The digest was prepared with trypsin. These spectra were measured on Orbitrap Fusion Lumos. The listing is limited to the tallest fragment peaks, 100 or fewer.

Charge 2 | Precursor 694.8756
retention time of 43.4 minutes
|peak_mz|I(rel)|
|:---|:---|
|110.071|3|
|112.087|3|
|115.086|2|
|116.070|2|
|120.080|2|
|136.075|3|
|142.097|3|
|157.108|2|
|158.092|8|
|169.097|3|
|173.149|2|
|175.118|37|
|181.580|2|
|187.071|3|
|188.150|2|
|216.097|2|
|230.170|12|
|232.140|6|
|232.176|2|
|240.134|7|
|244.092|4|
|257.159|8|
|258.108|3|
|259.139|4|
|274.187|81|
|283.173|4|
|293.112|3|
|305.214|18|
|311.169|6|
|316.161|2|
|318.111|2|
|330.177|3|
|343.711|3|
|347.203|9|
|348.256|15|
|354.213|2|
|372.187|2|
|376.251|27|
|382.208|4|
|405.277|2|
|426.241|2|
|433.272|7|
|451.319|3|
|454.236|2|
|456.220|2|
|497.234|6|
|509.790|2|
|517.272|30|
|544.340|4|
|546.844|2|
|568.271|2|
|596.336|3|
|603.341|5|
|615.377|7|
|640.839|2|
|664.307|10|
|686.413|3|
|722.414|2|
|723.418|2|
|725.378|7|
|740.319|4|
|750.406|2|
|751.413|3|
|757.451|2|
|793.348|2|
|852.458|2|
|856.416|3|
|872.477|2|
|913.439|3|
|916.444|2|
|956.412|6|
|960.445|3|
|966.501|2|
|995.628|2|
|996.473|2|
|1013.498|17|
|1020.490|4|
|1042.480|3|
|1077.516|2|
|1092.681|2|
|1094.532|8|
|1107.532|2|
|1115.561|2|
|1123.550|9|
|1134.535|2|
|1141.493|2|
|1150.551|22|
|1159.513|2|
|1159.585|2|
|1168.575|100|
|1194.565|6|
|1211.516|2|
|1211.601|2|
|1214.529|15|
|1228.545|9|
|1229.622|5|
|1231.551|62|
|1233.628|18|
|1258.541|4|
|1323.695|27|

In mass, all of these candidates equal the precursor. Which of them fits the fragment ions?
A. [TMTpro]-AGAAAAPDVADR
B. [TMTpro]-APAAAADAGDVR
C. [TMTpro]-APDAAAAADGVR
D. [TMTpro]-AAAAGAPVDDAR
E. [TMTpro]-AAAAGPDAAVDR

Select B ([TMTpro]-APAAAADAGDVR). A count of matched b and y ions gives 5 for A, 12 for B, 9 for C, 4 for D and 4 for E.

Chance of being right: 0.99
Peak assignments: 175.118 y1, 274.187 y2, 517.272 y5, 916.444 y10, 1013.498 y11, 376.251 b1, 544.340 b3, 615.377 b4, 686.413 b5, 757.451 b6, 872.477 b7, 1115.561 b10, 157.108 y1-H2O, 158.092 y1-NH3, 257.159 y2-NH3, 372.187 y3-NH3, 996.473 y11-NH3, 348.256 a1, 240.134 internal-PAA, 244.092 internal-DAG, 258.108 internal-AAD, 311.169 internal-PAAA, 382.208 internal-PAAAA, 497.234 internal-PAAAAD, 112.087 imm(R-NH3), 305.214 whole tag